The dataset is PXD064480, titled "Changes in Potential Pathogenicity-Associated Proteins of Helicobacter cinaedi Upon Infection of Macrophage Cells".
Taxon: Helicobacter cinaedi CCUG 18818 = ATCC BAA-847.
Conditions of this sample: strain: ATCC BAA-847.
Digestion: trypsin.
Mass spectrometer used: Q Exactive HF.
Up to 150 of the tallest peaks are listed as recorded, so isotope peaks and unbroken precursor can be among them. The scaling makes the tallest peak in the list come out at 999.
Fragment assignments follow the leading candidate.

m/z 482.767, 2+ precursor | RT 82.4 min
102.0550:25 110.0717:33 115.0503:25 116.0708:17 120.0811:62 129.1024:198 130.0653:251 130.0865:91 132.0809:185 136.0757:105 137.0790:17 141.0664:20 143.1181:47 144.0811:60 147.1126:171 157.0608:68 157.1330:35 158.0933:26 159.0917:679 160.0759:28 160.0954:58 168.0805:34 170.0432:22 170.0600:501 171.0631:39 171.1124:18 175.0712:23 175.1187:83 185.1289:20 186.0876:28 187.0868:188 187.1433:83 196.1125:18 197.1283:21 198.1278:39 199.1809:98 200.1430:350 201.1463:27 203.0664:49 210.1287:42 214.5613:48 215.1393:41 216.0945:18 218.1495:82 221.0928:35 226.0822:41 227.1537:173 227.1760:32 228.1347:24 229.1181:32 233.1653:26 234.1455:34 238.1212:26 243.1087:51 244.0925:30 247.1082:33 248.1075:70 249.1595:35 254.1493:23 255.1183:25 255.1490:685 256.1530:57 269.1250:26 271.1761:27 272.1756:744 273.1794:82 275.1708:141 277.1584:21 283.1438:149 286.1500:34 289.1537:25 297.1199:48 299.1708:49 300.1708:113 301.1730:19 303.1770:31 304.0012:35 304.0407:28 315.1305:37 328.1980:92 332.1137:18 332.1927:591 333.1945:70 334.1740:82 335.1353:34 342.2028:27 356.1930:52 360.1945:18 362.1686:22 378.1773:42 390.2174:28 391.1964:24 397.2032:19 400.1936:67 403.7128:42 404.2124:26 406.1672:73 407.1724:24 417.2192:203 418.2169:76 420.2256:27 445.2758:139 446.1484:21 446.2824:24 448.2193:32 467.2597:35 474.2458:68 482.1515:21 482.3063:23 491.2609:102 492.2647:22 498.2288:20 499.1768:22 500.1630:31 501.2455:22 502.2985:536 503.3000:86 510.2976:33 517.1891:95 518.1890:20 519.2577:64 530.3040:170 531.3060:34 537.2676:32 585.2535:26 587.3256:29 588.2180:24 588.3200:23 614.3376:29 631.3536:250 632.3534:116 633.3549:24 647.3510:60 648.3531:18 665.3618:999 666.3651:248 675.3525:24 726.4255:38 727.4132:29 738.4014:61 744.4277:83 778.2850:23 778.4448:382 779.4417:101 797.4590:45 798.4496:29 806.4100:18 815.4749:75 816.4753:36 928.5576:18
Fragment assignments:
147.11 → y1 +K
218.15 → y2 +A
275.17 → y3 +G
332.19 → y4 +G
445.28 → y5 +I
502.30 → y6 +G
665.36 → y7 +Y
778.44 → y8 +L
300.17 → b2 +WL
129.10 → y1-H2O
130.09 → y1-NH3
272.18 → a2
115.05 → GG internal
143.12 → GI-CO internal
171.11 → GI internal
186.09 → GGA internal
221.09 → YG internal
228.13 → GIG internal
299.17 → IGGA internal
334.17 → LYG internal
391.20 → YGIG internal
136.08 → imm(Y)
159.09 → imm(W)
137.08 → imm(Y) iso1
160.10 → imm(W) iso1
273.18 → a2 iso1
301.17 → b2 iso1
333.19 → y4 iso1
446.28 → y5 iso1
503.30 → y6 iso1
666.37 → y7 iso1
779.44 → y8 iso1
Candidate: WLYGIGGAK, probability 0.99
Modified residues: none | Formula: C47H69N11O11 | Observed mass: 963.519 Da | Order not shown by the fragments: none